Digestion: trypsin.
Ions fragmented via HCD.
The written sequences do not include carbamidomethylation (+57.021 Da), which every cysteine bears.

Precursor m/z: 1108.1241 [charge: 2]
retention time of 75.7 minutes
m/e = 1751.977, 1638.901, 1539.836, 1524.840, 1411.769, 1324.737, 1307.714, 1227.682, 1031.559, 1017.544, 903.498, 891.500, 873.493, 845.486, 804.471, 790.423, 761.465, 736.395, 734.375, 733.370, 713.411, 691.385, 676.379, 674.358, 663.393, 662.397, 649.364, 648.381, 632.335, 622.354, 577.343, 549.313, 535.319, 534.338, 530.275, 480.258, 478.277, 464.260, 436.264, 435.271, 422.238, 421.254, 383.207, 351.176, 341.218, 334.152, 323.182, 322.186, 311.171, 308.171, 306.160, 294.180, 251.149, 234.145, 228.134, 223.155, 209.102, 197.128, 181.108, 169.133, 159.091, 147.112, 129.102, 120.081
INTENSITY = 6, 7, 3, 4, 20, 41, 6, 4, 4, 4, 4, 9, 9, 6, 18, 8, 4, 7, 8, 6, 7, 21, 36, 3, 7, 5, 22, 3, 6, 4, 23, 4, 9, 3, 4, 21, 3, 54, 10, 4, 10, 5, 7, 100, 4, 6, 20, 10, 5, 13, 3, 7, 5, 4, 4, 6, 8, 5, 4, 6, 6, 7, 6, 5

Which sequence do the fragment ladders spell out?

With a charge of 2+, the precursor at m/z 1108.1241 amounts to 2214.234 Da as a neutral molecule.

Here is the y series, read from the C-terminus and starting from water plus a proton (19.018):
y1 147.112: +128.094 = K
y2 294.180: +147.068 = F
y3 480.258: +186.078 = W
y5 676.379: +196.121 = tentatively P + V, order unknown
y6 790.423: +114.044 = N
y7 903.498: +113.075 = L/I
y8 1017.544: +114.046 = N
y10 1227.682: +210.138 = tentatively L/I + P, order unknown
y11 1324.737: +97.055 = P
y12 1411.769: +87.032 = S
y13 1524.840: +113.071 = L/I
y14 1638.901: +114.061 = N
y15 1751.977: +113.076 = L/I
From the end of the y ladder to the whole peptide (MH+): 463.26 = an unassigned stretch

b ladder, starting at 1.007 for a proton, read from the N-terminus:
b? 351.176: +350.169 = an unassigned stretch
b? 464.260: +113.084 = L/I
b? 577.343: +113.083 = L/I
b? 691.385: +114.042 = N
b? 804.471: +113.086 = L/I
b? 891.500: +87.029 = S

Putting the steps together: <gap 350.169>LLNLSP<gap 210.138>NLN<gap 196.121>WFK. This is not a full sequence. Mass does not tell L from I, so L stands for either.

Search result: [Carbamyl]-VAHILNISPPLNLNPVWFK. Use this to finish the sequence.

- [Carbamyl]-VAH: calculated 350.170, observed 350.169
- PL: calculated 210.137, observed 210.138
- PV: calculated 196.121, observed 196.121
Total: 2214.231 Da calculated, 2214.234 Da from the precursor.

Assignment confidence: almost certain
Peak assignments: 147.112 is y1; 294.180 is y2; 480.258 is y3; 676.379 is y5; 790.423 is y6; 903.498 is y7; 1017.544 is y8; 1227.682 is y10; 1324.737 is y11; 1411.769 is y12; 1524.840 is y13; 1638.901 is y14; 1751.977 is y15; 351.176 is b3; 464.260 is b4; 577.343 is b5; 691.385 is b6; 804.471 is b7; 891.500 is b8; 713.411 is b13²⁺; 129.102 is y1-H2O; 1307.714 is y11-NH3; 674.358 is b6-NH3; 873.493 is b8-H2O; 323.182 is a3; 436.264 is a4; 663.393 is a6; 169.133 is internal-PV-CO; 181.108 is internal-AH-CO; 197.128 is internal-PV; 209.102 is internal-AH; 223.155 is internal-HI-CO; 228.134 is internal-LN; 251.149 is internal-HI; 306.160 is internal-WF-CO; 311.171 is internal-NPV; 322.186 is internal-AHI; 334.152 is internal-WF; 341.218 is internal-ILN; 383.207 is internal-PVW; 422.238 is internal-PPLN; 435.271 is internal-AHIL; 478.277 is internal-HILN; 530.275 is internal-PVWF; 535.319 is internal-PPLNL; 649.364 is internal-PPLNLN; 120.081 is immonium F; 159.091 is immonium W